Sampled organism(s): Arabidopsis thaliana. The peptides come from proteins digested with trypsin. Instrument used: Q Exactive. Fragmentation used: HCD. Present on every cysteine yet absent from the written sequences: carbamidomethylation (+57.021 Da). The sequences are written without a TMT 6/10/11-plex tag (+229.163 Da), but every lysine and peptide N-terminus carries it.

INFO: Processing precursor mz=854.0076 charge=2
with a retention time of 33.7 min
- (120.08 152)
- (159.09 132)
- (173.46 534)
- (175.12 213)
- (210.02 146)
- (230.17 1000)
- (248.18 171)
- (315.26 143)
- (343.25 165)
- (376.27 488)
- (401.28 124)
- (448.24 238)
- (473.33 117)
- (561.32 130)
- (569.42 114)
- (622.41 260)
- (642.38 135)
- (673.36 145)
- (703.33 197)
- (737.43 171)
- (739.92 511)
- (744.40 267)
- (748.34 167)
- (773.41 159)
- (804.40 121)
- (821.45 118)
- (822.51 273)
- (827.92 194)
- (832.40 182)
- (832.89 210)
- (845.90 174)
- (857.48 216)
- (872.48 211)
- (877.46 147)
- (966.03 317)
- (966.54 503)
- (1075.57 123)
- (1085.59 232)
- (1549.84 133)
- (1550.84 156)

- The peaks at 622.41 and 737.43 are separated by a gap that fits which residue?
  The interval measures 115.02 and matches aspartate (D), residue mass 115.03.

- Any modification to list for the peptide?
  No, none.

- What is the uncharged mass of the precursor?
  1706.001 Da. Working: subtract the proton mass 1.00728 from the m/z, then multiply by 2.

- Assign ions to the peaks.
  Imm-F = 120.08, cleaved tag = 230.17, a1 = 315.26, b1 = 343.25, y1 = 376.27, y3 = 622.41, b4 = 673.36, y4 = 737.43, b5 = 744.40, b6 = 857.48, b8 = 1085.59

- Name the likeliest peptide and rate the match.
  1. LNSEAIIDFVK	99%

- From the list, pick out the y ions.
  y1, y3 and y4.

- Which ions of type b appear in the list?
  b1, b4, b5, b6 and b8.